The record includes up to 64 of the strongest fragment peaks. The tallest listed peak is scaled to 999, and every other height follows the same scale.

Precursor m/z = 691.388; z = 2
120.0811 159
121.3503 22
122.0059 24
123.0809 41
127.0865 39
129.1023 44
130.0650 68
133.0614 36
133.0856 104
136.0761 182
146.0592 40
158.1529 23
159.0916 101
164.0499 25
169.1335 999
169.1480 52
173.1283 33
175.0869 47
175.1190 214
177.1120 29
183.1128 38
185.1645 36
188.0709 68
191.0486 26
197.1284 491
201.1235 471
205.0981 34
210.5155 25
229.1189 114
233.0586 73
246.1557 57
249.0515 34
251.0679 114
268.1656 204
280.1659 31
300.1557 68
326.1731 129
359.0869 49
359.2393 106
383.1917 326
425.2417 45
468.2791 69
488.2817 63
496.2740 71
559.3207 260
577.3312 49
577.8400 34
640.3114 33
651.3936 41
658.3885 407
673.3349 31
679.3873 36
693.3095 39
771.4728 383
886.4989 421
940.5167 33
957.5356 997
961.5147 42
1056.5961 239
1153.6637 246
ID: DLPVADIVAEIAR (very strong, 99%)
Mods: none; Formula: C61H104N16O20; Share of listed intensity explained: 78%; Protein: ubiquitinyl hydrolase 1 (PTSG_03791, F2U5E4); Location: 1003-1015; Taxon: Salpingoeca rosetta; Measured neutral mass: 1380.761 Da
What each peak is: int(PV-CO) 169.1335 | y1 175.1190 | int(PV) 197.1284 | a2 201.1235 | b2 229.1189 | y2 246.1557 | int(PVA) 268.1656 | int(ADI) 300.1557 | b3 326.1731 | y3 359.2393 | int(PVAD) 383.1917 | b4 425.2417 | a5 468.2791 | y4 488.2817 | b5 496.2740 | y5 559.3207 | y11++ 577.3312 | y6 658.3885 | y7 771.4728 | y8 886.4989 | y9-NH3 940.5167 | y9 957.5356 | y10 1056.5961 | y11 1153.6637

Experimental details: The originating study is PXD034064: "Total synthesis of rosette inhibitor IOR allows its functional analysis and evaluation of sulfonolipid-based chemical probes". The sample was digested using trypsin.